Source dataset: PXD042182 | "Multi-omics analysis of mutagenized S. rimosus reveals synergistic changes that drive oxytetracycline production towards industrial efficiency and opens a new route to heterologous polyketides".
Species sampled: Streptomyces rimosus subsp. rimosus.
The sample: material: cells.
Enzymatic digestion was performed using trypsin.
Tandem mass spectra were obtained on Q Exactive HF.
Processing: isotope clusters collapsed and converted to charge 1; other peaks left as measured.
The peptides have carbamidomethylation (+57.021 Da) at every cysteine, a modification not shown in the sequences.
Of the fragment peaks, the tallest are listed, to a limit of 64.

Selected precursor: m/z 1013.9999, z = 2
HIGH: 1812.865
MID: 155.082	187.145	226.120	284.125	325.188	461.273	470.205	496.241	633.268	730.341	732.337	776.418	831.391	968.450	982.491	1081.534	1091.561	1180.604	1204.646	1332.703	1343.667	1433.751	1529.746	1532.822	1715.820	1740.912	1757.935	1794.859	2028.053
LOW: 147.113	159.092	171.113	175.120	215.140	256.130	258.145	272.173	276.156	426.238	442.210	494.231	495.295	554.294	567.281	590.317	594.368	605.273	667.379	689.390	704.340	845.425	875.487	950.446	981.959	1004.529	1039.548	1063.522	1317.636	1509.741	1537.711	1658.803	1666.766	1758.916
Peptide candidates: {"TLPGEWYVIHTYAGYEK": 0.99}
Theoretical neutral mass: 2025.9836 Da | Intensity explained: 52% | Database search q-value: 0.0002 | From protein: Transcription termination/antitermination protein NusG (nusG, A0ABY3Z3M6) | Organism: Streptomyces rimosus | Measured neutral mass: 2025.985 Da
Fragment ions: 147.113 = y1, 155.082 = internal-PG, 159.092 = immonium W, 187.145 = a2, 215.140 = b2, 258.145 = y2-18, 276.156 = y2, 284.125 = internal-PGE, 470.205 = internal-PGEW, 496.241 = y4, 567.281 = y5, 633.268 = internal-PGEWY, 730.341 = y6, 732.337 = internal-PGEWYV, 831.391 = y7, 950.446 = y8-18, 968.450 = y8, 1063.522 = y9-18, 1081.534 = y9, 1180.604 = y10, 1343.667 = y11, 1529.746 = y12, 1658.803 = y13, 1715.820 = y14, 1794.859 = y15-18, 1812.865 = y15